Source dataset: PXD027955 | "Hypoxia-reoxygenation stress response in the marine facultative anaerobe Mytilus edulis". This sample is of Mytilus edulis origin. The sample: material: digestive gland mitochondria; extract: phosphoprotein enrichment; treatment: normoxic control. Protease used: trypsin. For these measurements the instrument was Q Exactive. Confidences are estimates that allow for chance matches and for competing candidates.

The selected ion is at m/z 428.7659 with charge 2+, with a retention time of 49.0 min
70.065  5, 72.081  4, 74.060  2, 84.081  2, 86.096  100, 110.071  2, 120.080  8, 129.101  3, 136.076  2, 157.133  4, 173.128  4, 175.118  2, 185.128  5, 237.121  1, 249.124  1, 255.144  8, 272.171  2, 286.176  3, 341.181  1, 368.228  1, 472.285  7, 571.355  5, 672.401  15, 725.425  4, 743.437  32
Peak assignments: 175.118 is y1 +R; 272.171 is y2 +P; 743.437 is y7; 472.285 is b5; 255.144 is y2-NH3; 368.228 is y3-NH3; 725.425 is y7-H2O; 173.128 is a2; 157.133 is internal AL-CO; 185.128 is internal AL; 70.065 is imm. P; 86.096 is imm. L/I
Peptide call: LSALSLPR
Estimated probability: 0.50
Competing matches: LASLSLPR, probability 0.40
Precursor neutral mass: 855.517 Da